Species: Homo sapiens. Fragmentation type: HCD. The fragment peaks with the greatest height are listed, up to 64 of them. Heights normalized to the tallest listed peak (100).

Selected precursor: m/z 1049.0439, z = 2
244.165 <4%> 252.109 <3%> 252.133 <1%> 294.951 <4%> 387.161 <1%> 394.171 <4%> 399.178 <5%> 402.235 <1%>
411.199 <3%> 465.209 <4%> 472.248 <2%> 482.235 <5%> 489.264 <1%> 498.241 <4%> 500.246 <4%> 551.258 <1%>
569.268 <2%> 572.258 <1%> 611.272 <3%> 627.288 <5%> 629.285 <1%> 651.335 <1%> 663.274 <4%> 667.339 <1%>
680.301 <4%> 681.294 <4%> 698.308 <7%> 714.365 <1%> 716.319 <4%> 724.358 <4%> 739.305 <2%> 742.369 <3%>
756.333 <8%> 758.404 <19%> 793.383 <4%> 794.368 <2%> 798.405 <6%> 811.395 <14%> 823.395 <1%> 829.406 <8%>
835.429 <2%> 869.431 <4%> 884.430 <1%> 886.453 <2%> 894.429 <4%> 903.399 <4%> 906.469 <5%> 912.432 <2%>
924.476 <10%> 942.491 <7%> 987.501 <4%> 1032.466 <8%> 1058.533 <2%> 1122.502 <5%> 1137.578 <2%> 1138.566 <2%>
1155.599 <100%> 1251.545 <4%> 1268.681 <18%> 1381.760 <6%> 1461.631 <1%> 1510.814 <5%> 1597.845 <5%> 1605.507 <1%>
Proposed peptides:
#1 SLGGGGASELLPATQPTASSAPK (confidence 99%)
PTMs: none
Error: -0.8 ppm
From protein: H2.0-like homeobox protein (HLX, Q14774)
Position in protein: 454-476
Protein's organism: Homo sapiens
Observed mass: 2096.073 Da
Peak assignments: {"244.165": "y2", "402.235": "y4", "411.199": "b6-H2O", "472.248": "y5-NH3", "482.235": "b7-H2O", "489.264": "y5", "500.246": "b7", "569.268": "b8-H2O", "698.308": "b9-H2O", "716.319": "b9", "758.404": "y8", "811.395": "b10-H2O", "829.406": "b10", "869.431": "y9-NH3", "886.453": "y9", "924.476": "b11-H2O", "942.491": "b11", "987.501": "y10", "1058.533": "y11", "1137.578": "y12-H2O", "1138.566": "y12-NH3", "1155.599": "y12", "1268.681": "y13", "1381.760": "y14", "1510.814": "y15", "1597.845": "y16"}